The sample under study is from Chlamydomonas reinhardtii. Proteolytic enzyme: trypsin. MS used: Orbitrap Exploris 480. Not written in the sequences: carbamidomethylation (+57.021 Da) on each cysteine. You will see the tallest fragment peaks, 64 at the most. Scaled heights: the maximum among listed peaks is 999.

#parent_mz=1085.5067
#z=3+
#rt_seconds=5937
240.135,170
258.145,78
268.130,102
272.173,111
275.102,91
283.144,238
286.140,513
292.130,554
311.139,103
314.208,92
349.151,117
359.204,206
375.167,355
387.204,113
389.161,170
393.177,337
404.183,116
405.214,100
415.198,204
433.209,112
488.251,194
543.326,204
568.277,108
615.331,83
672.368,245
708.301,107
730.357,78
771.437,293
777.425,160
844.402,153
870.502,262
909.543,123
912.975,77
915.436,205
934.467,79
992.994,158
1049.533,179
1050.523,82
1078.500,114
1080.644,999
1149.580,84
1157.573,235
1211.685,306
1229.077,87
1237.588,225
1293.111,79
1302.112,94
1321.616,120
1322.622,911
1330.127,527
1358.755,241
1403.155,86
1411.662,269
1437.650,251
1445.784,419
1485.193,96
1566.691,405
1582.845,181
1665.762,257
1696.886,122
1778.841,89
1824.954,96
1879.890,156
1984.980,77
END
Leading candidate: EGVFYGQCSELCGANHSFMPIVVEAISPR - almost certain
Formula: C142H216N38O44S3
Calculated monoisotopic mass: 3253.4995 Da
Precursor mass error: -0.4 ppm
Explained intensity: 57%
Bond coverage: 20 of 28
Measured neutral mass: 3253.498 Da
Order not shown by the fragments: E1-V3, G6-Q7, S9-E10, G13-A14, P20-I21, A25-I26, P28-R29
Assigned peaks: 272.173 y2+; 359.204 y3+; 543.326 y5+; 672.368 y6+; 771.437 y7+; 870.502 y8+; 1080.644 y10+; 1211.685 y11+; 1358.755 y12+; 1445.784 y13+; 1582.845 y14+; 1696.886 y15+; 1824.954 y17+; 912.975 y17++; 1984.980 y18+; 992.994 y18++; 1049.533 y19++; 1157.573 y21++; 1237.588 y22++; 1330.127 y24++; 1411.662 y25++; 1485.193 y26++; 286.140 b3+; 433.209 b4+; 1229.077 y22-NH3++; 1293.111 y23-NH3++; 1321.616 y24-NH3++; 1403.155 y25-NH3++; 268.130 b3-H2O+; 415.198 b4-H2O+; 258.145 a3+; 405.214 a4+; 283.144 int FY-CO; 311.139 int FY; 349.151 int YGQ